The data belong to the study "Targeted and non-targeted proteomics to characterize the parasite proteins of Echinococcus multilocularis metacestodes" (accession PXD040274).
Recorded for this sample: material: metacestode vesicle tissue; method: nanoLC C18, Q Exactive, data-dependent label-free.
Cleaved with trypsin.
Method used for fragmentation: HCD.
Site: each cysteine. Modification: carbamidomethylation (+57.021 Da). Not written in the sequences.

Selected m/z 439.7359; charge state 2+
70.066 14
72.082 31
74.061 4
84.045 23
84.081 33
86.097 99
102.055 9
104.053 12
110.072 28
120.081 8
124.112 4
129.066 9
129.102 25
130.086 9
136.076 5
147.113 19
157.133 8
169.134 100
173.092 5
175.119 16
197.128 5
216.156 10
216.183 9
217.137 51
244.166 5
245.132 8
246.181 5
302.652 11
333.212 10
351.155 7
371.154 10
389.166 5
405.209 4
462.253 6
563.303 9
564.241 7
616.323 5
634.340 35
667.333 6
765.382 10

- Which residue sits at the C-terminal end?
  The residue is lysine (K).

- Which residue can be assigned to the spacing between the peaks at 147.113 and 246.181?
  Measured gap 99.068 versus residue mass 99.068: a match to valine (V).

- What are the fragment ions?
  147.113 = y1 +K | 246.181 = y2 +V | 333.212 = y3 +S | 462.253 = y4 +E | 563.303 = y5 +T | 634.340 = y6 +A | 765.382 = y7 +M | 245.132 = b2 +LM | 129.102 = y1-H2O | 130.086 = y1-NH3 | 217.137 = a2 | 173.092 = int. AT | 389.166 = int. ATES | 72.082 = imm V | 74.061 = imm T | 84.045 = imm E-H2O | 84.081 = imm K-NH3 | 86.097 = imm L/I | 102.055 = imm E | 104.053 = imm M

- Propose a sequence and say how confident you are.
  1. LMATESVK, 99%

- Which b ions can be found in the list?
  b2.